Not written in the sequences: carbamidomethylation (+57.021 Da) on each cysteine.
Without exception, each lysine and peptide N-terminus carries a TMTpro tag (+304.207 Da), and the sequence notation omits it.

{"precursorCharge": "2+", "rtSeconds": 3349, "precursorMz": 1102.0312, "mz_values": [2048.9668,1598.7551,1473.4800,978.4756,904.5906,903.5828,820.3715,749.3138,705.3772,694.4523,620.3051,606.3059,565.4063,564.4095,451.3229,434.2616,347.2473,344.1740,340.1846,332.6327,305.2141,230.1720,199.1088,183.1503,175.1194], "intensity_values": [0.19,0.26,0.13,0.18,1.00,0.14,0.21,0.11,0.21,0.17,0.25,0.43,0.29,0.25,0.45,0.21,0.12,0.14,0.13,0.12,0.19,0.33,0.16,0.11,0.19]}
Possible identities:
1. EGDVLCIYEAEMQWR (confidence 0.99)
Formula: C90[13C]7H148N22[15N]2O30S2 | Mass error: +3.1 ppm | Matched intensity: 33% | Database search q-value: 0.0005 | Taxon: Mus musculus | Precursor neutral mass: 2202.048 Da | Order not fixed by the main ion series: G2-D3, L5-C6, I7-E9, A10-E11, M12-W14
Identified fragments:
ion	m/z
y1	175.1194
cleaved tag	305.2141
y2-NH3	344.1740
b1	434.2616
b3	606.3059
y4	620.3051
b4	705.3772
y6	820.3715
b6	978.4756

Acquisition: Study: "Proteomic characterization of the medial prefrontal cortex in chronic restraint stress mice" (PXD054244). The sample was prepared from Mus musculus. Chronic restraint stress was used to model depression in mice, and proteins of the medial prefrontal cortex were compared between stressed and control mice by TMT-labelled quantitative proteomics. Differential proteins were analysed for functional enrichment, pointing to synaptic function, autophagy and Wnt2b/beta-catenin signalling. Sample conditions: material: medial prefrontal cortex. Proteins were subjected to digestion with trypsin. The experiment used Orbitrap Fusion Lumos as its mass spectrometer.